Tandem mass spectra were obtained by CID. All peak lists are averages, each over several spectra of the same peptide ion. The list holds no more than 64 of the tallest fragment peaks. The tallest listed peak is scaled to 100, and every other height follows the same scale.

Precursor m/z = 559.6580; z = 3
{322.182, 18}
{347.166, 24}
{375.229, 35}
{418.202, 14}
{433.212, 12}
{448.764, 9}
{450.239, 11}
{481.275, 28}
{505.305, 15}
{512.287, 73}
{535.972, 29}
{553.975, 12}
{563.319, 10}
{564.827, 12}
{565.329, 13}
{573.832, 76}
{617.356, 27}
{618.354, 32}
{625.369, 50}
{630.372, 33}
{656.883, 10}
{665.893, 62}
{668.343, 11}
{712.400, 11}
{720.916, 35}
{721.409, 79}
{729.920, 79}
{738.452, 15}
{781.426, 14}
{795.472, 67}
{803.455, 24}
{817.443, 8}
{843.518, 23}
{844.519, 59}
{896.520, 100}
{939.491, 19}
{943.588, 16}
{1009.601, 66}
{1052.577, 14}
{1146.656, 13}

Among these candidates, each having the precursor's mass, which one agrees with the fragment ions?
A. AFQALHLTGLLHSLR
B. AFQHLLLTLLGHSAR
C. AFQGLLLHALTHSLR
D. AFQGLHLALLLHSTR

AFQALHLTGLLHSLR, candidate A. The number of matched b and y ions is 21 for A, 4 for B, 7 for C and 4 for D.

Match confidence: very strong, 99%
What each peak is: 896.520: y8, 729.920: y13^2+, 573.832: y10^2+, 512.287: y4, 795.472: y7, 1009.601: y9, 665.893: y12^2+, 625.369: y5, 375.229: y3, 720.916: y13-18^2+, 630.372: y11^2+, 535.972: y14^3+, 347.166: b3, 803.455: y14^2+, 939.491: b9, 322.182: internal-ALH, 738.452: y6, 505.305: y9^2+, 1052.577: b10, 418.202: b4, 781.426: b7, 565.329: y10-18^2+ M+1, 1146.656: y10, 553.975: parent-17^3+, 564.827: y10-18^2+, 668.343: b6, 450.239: internal-QALH, 656.883: y12-18^2+, 448.764: y8^2+